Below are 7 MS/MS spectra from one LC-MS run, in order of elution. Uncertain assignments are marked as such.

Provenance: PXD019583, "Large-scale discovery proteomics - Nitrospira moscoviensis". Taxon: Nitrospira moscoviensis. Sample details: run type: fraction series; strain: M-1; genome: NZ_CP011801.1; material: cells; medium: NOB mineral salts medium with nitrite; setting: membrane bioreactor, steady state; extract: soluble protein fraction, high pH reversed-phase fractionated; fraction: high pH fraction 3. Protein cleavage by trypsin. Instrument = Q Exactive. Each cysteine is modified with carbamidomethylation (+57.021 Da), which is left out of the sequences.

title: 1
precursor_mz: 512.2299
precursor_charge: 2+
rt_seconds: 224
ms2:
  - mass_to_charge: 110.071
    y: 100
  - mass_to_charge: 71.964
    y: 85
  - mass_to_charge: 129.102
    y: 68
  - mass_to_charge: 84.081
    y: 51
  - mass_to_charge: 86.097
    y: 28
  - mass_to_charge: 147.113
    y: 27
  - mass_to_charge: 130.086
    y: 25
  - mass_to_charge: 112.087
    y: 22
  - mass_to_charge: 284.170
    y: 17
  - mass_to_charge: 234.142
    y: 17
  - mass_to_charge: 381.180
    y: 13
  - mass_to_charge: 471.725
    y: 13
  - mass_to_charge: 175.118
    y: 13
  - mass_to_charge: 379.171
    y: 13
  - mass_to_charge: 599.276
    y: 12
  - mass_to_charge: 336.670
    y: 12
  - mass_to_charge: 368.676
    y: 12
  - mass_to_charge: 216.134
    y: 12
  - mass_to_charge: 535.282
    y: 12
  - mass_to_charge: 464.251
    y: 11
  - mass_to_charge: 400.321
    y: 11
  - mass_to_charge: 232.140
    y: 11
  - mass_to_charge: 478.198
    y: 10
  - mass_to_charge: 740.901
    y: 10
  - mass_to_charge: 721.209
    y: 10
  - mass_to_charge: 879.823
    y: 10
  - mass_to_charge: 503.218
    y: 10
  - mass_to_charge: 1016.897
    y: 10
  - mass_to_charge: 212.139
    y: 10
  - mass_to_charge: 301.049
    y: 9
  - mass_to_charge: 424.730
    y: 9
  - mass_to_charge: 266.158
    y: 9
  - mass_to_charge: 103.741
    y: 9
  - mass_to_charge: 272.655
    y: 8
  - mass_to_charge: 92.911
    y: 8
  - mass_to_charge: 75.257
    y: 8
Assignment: EGTHAFM[Oxidation]SK (confidence 0.95)
PTMs: oxidation on M7; Species: Nitrospira moscoviensis
Assignments:
mz,ion
147.113,y1
234.142,y2
381.180,y3
368.676,y6(2+)
129.102,y1-18
130.086,y1-17
216.134,y2-18
464.251,y4-64
478.198,b5-18
84.081,immonium K-17
110.071,immonium H

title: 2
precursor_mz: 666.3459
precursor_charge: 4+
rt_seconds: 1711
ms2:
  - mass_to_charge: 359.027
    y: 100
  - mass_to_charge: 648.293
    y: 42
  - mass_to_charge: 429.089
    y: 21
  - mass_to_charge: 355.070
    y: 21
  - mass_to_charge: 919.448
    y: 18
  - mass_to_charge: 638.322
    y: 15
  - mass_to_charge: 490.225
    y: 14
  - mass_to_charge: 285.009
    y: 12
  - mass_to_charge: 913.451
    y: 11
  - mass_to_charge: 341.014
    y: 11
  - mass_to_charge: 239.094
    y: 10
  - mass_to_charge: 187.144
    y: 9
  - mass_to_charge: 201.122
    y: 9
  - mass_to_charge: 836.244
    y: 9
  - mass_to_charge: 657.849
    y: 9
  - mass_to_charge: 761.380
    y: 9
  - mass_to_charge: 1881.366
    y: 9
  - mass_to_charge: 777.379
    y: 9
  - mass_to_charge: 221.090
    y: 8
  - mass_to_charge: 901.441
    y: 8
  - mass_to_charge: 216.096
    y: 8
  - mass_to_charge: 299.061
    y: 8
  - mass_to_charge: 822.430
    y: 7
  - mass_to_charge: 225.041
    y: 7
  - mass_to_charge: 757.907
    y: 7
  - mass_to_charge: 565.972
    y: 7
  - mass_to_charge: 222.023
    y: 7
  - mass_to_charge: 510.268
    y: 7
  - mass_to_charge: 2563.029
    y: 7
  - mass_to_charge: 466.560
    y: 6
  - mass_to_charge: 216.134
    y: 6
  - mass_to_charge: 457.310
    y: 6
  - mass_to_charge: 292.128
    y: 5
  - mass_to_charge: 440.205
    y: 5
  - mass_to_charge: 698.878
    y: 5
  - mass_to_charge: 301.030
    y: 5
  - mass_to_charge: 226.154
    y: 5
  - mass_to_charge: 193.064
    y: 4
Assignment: unassigned

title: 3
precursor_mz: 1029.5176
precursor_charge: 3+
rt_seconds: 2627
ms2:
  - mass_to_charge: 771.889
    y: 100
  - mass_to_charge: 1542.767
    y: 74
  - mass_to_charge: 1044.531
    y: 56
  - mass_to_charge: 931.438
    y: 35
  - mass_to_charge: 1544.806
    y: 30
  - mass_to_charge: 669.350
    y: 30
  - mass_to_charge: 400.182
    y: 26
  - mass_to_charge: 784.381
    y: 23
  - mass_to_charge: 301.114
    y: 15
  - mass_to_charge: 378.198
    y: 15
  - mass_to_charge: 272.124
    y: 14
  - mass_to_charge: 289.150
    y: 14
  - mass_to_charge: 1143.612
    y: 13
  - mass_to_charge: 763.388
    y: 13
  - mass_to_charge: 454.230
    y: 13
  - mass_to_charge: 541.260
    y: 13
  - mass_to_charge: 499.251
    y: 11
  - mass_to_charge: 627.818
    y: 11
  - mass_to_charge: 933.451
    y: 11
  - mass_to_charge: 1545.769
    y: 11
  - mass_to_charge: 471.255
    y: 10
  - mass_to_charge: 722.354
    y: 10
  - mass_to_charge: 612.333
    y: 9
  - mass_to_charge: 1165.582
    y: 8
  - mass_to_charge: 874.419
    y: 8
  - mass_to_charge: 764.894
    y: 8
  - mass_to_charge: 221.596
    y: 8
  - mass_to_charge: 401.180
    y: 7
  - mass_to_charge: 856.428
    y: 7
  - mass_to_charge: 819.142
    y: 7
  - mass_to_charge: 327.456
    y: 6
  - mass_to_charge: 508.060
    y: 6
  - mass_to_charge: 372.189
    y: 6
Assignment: no reliable match

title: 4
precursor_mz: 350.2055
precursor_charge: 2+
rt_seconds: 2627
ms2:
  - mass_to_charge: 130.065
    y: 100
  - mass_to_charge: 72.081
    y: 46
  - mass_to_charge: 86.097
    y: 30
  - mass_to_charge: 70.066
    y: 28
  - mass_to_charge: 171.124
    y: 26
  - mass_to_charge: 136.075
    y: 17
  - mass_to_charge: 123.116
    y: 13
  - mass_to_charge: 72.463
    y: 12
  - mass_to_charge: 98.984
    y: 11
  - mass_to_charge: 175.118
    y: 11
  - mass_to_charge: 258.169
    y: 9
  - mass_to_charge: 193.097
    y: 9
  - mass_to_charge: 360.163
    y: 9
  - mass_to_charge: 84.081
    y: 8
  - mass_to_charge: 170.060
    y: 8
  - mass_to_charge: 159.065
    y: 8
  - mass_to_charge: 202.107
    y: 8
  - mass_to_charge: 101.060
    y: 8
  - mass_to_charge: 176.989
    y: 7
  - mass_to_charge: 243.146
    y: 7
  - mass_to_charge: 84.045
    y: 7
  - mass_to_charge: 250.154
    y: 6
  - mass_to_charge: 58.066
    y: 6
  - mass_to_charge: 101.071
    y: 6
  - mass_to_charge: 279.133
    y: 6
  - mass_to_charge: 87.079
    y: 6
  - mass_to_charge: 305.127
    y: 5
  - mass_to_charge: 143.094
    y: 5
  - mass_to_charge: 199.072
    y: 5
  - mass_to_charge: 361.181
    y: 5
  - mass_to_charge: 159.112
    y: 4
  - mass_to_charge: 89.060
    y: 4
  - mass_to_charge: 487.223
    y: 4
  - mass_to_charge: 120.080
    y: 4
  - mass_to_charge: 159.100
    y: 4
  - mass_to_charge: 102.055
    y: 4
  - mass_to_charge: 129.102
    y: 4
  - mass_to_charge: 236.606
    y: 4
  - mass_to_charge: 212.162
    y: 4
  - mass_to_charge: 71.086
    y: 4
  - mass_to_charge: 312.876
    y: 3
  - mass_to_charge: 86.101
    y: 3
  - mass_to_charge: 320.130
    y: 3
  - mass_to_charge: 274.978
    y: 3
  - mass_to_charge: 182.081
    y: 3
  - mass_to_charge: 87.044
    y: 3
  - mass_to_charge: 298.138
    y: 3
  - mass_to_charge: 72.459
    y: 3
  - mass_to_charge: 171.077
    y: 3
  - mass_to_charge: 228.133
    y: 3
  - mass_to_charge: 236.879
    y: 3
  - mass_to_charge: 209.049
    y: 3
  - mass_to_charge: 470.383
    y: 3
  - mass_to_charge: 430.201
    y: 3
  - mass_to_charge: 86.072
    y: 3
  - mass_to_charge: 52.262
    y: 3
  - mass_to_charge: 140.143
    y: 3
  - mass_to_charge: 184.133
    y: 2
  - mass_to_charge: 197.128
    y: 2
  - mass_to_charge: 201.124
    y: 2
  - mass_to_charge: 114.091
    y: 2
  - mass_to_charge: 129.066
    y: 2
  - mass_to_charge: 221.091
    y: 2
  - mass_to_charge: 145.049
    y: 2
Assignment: unassigned

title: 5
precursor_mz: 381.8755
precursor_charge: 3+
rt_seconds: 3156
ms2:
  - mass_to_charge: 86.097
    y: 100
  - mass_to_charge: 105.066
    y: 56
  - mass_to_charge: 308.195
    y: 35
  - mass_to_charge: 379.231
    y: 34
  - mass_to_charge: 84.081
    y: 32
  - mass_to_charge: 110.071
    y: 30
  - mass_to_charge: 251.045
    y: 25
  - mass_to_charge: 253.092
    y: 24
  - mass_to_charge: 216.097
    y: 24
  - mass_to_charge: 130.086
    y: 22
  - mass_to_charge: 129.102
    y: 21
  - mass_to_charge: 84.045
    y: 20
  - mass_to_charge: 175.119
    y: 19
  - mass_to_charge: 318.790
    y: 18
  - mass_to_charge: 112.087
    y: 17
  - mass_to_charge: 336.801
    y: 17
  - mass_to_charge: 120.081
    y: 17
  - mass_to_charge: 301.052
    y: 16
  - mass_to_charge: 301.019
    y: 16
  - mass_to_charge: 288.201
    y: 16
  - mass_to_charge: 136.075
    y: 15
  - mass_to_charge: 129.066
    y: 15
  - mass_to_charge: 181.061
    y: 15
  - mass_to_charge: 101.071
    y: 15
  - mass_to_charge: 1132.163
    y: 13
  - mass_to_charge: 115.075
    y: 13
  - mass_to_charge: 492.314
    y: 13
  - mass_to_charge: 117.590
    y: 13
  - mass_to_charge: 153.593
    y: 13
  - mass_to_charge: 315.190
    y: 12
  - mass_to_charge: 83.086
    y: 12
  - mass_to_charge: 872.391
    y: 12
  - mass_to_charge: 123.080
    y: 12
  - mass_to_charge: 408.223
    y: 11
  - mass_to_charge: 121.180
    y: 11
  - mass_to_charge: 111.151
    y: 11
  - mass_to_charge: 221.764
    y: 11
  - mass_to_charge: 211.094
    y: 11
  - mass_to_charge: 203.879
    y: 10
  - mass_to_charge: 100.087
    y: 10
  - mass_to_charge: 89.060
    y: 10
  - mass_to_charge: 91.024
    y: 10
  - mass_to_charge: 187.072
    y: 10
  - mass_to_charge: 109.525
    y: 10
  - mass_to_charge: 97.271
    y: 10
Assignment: KKYSGEYLR (confidence 0.30)
Assignments:
mz,ion
175.119,y1
288.201,y2
129.102,b2(2+)
84.045,immonium E-18
84.081,immonium K-17
86.097,immonium L/I
112.087,immonium R-17
136.075,immonium Y

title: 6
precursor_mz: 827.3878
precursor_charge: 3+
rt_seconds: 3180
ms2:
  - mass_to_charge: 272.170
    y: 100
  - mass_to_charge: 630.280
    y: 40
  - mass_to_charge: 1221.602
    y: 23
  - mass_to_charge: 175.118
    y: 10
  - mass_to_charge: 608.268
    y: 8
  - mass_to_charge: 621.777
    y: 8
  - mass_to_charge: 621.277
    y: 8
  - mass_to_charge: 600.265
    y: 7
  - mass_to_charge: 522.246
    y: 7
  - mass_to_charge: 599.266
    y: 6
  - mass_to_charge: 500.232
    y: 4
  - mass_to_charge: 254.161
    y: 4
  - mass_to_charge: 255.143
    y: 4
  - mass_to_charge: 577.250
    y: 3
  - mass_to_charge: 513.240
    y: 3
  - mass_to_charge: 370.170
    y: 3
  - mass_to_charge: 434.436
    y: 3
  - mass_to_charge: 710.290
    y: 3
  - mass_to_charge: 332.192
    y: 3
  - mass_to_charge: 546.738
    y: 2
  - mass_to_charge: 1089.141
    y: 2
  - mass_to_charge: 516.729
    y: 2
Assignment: not identified

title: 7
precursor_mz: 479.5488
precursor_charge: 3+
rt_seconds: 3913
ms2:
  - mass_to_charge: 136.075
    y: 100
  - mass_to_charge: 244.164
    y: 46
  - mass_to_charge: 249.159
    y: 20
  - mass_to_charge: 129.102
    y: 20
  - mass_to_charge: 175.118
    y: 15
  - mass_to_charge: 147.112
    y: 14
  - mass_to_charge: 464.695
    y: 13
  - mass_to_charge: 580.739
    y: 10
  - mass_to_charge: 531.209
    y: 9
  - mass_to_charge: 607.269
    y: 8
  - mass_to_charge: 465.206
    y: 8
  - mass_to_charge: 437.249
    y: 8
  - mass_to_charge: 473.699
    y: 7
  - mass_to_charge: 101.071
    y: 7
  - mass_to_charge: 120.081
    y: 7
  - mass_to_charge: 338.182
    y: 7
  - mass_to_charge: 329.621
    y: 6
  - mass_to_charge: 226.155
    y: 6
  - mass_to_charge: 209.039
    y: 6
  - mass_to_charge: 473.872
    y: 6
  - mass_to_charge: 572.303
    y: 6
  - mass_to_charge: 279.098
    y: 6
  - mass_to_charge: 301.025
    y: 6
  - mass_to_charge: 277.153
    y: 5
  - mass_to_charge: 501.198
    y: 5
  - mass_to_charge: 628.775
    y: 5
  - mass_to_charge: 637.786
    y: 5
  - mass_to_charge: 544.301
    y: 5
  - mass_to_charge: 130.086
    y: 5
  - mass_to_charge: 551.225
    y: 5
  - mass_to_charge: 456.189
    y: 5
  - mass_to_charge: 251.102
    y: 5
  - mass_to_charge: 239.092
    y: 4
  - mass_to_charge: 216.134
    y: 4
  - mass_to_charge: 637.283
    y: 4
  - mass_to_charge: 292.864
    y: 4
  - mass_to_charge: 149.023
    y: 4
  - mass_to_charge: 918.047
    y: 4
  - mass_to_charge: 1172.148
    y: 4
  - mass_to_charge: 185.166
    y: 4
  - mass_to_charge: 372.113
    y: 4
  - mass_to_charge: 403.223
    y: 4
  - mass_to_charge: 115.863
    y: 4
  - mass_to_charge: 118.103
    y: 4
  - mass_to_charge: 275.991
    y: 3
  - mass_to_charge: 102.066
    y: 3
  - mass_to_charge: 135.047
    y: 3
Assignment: unassigned